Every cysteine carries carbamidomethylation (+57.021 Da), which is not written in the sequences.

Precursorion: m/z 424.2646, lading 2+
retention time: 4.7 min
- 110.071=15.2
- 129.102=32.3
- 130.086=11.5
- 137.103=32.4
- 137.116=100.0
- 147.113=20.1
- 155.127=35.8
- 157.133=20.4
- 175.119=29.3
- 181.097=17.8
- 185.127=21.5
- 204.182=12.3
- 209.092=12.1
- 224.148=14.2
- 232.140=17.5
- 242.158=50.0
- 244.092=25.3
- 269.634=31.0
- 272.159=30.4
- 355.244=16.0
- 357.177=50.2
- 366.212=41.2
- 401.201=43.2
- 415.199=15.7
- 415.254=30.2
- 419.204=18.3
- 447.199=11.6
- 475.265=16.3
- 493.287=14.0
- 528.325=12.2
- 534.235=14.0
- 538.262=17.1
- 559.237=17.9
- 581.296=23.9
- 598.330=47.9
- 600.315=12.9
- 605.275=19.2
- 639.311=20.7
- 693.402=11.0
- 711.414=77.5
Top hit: K[Label:13C(6)15N(2)]LNEISK[Label:13C(6)15N(2)]
How sure: confident
Modified residues: a heavy SILAC label on K1 and a heavy SILAC label on K7; Chemical formula: C24[13C]12H66N6[15N]4O12; Share of listed intensity explained: 39%; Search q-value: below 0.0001; Observed mass: 846.515 Da
Identified fragments: {"y1": 155.13, "y2": 242.16, "y3": 355.24, "y5": 598.33, "y6": 711.41, "b4": 493.29, "b6": 693.40, "y1-H2O": 137.12, "y2-H2O": 224.15, "LNE internal": 357.18}

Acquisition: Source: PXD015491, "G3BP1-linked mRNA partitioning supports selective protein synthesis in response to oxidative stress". In terms of species, the sample is from Homo sapiens. Experimental condition: strain: PC-3; material: cells; extract: streptavidin pull-down of APEX-biotinylated proteins; silac mix: light empty-vector APEX control and heavy APEX-G3BP1. Proteolysis: trypsin. How were the spectra acquired? On Orbitrap Fusion Lumos, using HCD.